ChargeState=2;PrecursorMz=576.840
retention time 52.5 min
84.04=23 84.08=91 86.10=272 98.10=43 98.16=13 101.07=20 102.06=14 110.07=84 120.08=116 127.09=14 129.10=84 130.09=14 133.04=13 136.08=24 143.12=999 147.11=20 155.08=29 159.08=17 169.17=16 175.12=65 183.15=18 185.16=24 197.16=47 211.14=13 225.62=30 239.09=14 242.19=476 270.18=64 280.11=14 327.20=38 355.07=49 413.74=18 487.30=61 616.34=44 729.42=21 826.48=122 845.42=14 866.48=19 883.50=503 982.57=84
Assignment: [Carbamidomethyl]-IVGPLEVNVR
Estimated confidence: 85%
Competing matches: n/a
Modified residues: carbamidomethylation on the N-terminus; Cleavages seen: 7 of 9; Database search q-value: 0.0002; Neutral mass: 1151.665 Da
Fragment annotation: Imm-E-H2O 84.04 | Imm-L/I 86.10 | Imm-E 102.06 | int. GP-CO 127.09 | a1+ 143.12 | int. GP 155.08 | y1+ 175.12 | int. PL-CO 183.15 | int. PL 211.14 | a2+ 242.19 | b2+ 270.18 | b3+ 327.20 | y7++ 413.74 | y4+ 487.30 | y5+ 616.34 | y6+ 729.42 | y7+ 826.48 | y8-NH3+ 866.48 | y8+ 883.50 | y9+ 982.57

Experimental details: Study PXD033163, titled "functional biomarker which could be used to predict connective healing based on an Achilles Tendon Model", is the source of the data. Taxon: Homo sapiens. The sample: material: Achilles tendon biopsy; clinical group: acute Achilles tendon rupture; method: C18 nanoLC, Q Exactive HF, data-dependent HCD. Proteolysis was carried out with trypsin. MS2 fragmentation method: HCD.